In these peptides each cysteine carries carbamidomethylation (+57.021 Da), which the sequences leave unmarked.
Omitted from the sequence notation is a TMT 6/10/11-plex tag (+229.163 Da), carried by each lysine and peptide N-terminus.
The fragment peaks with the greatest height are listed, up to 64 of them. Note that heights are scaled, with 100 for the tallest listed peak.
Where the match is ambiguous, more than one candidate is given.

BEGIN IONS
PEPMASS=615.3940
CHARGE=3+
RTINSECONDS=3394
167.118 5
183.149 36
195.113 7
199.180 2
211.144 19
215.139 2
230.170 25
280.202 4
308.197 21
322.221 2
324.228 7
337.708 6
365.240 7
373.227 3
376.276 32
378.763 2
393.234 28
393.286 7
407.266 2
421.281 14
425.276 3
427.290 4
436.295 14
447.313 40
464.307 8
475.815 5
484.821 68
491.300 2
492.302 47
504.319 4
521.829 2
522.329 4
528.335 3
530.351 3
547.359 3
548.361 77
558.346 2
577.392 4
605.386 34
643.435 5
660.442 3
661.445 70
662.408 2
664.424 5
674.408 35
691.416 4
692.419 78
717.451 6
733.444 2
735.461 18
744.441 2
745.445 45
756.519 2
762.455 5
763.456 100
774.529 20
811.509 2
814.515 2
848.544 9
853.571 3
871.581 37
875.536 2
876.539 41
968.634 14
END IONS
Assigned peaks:
376.276 → y_1 +K
447.313 → y_2 +A
548.361 → y_3 +T
661.445 → y_4 +L
774.529 → y_5 +I
871.581 → y_6 +P
436.295 → y_6^2+
968.634 → y_7 +P
484.821 → y_7^2+
393.234 → b_1 +Y
492.302 → b_2 +V
605.386 → b_3 +I
692.419 → b_4 +S
763.456 → b_5 +A
876.539 → b_6 +I
530.351 → y_3-H2O
643.435 → y_4-H2O
322.221 → y_4-H2O^2+
756.519 → y_5-H2O
378.763 → y_5-H2O^2+
853.571 → y_6-H2O
427.290 → y_6-H2O^2+
475.815 → y_7-H2O^2+
674.408 → b_4-H2O
745.445 → b_5-H2O
365.240 → a_1
464.307 → a_2
577.392 → a_3
664.424 → a_4
735.461 → a_5
848.544 → a_6
167.118 → internal-PP-CO
183.149 → internal-IP-CO
195.113 → internal-PP
211.144 → internal-IP
215.139 → internal-LT
308.197 → internal-IPP
324.228 → internal-PIL
421.281 → internal-IPPI
425.276 → internal-PILT
522.329 → internal-PPILT
230.170 → whole tag
Likeliest peptide: YVISAIPPILTAK (very high)
Mods: only the fixed ones; Monoisotopic mass: 1843.1589 Da; Protein: Amine oxidase [flavin-containing] A (Maoa, P21396); Species: Rattus norvegicus; Observed mass: 1843.160 Da; Order not fixed by the main ion series: none

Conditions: Sample from Rattus norvegicus. Recorded for this sample: material: whole brain. enzyme=trypsin. The measurements used Orbitrap Fusion as the mass spectrometer and HCD for fragmentation.